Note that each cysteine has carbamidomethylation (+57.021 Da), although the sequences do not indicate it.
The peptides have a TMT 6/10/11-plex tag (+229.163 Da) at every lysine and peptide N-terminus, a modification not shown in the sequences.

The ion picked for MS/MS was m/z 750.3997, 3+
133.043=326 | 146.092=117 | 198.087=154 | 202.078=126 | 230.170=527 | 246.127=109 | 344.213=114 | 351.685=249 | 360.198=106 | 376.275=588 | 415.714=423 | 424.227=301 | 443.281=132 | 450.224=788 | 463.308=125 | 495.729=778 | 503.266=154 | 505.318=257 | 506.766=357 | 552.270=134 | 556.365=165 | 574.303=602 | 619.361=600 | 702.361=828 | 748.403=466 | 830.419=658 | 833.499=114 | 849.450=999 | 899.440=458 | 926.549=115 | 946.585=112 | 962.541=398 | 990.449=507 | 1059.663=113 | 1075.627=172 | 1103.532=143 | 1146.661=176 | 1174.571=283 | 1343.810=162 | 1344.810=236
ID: ADSAQQCIALLTENEK - 99%
Modified residues: only the fixed ones
Precursor error: -0.1 ppm
Explained peaks: 376.275 -> y1 | 505.318 -> y2 | 619.361 -> y3 | 748.403 -> y4 | 849.450 -> y5 | 962.541 -> y6 | 1075.627 -> y7 | 1146.661 -> y8 | 503.266 -> b3 | 574.303 -> b4 | 702.361 -> b5 | 830.419 -> b6 | 990.449 -> b7 | 1103.532 -> b8 | 1174.571 -> b9 | 133.043 -> immonium C(cam) | 230.170 -> tag ion

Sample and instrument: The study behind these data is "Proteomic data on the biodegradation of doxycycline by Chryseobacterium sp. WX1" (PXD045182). Sample species: Chryseobacterium sp. P567. Enzyme: trypsin. The fragmentation method was HCD, and the measurements were made on Orbitrap Exploris 480.